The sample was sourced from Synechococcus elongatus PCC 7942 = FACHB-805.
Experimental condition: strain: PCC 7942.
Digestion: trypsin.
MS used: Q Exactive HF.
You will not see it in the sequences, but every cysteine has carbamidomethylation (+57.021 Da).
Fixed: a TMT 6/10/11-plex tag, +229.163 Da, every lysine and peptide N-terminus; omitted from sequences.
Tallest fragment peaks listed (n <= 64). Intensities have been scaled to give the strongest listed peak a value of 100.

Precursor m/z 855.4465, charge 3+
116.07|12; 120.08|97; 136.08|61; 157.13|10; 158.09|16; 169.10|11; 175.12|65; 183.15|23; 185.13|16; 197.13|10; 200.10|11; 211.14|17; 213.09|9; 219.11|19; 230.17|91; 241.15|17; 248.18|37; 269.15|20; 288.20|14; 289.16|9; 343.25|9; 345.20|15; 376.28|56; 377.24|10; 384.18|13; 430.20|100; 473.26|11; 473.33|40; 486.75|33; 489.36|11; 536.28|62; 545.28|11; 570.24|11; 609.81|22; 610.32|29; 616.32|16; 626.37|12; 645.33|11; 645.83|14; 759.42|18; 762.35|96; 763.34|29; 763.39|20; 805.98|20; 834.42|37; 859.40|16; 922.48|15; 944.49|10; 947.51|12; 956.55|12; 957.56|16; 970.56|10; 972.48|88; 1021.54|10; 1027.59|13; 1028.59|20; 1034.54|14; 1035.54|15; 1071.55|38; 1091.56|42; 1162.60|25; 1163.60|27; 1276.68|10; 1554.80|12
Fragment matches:
mz,ion
120.08,Imm-F
762.35,b5
230.17,whole tag
972.48,b7
175.12,y1
1091.56,y10
1071.55,b8
834.42,y7
1163.60,y11 13C
1162.60,y11
763.39,y6
616.32,y5
158.09,y1-NH3
859.40,b6
1035.54,y9 13C
1034.54,y9
947.51,y8
473.26,b2
545.28,y4
944.49,a7
289.16,y2
Peptide call: QDSSDPLVFALAGSLAFAQQNR
Chance of being right: 98%
Calculated monoisotopic mass: 2563.3234 Da
Precursor mass error: -2.2 ppm
Intensity explained: 45%
Backbone bonds with an ion: 15 of 21